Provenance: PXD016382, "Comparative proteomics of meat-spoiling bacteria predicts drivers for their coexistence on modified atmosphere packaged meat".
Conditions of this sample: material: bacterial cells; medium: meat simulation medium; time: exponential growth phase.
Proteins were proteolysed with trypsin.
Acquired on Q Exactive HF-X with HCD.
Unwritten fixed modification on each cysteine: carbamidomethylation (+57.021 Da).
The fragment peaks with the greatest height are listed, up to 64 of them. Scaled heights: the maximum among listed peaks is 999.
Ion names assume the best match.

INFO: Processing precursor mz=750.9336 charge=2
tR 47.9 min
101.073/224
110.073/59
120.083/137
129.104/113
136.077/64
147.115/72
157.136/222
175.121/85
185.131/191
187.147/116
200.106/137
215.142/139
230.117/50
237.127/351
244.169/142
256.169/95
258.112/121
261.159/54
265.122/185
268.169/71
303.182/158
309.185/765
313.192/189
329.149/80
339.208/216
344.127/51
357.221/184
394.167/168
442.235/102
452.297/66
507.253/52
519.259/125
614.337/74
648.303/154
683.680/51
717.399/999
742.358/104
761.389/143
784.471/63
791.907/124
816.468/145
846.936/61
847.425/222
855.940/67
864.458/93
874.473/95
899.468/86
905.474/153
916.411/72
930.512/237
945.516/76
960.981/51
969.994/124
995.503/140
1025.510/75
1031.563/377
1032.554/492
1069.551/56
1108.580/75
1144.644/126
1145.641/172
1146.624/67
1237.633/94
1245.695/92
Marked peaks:
y1	175.121
b3	256.169
b4-H2O	339.208
b4	357.221
b5-H2O	452.297
y7	717.399
b8	784.471
y8	816.468
y9	930.512
y10	1031.563
y11	1144.644
y11 13C	1145.641
y12	1245.695
Candidate peptides:
1. AAITLTNVPGSTLSR (99%)
Modifications: none
Error: +14.6 ppm
Backbone bonds with an ion: 7 of 14
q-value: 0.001
Protein's organism: Brochothrix thermosphacta
Residues the ladder does not order: A1-I3, P9-S14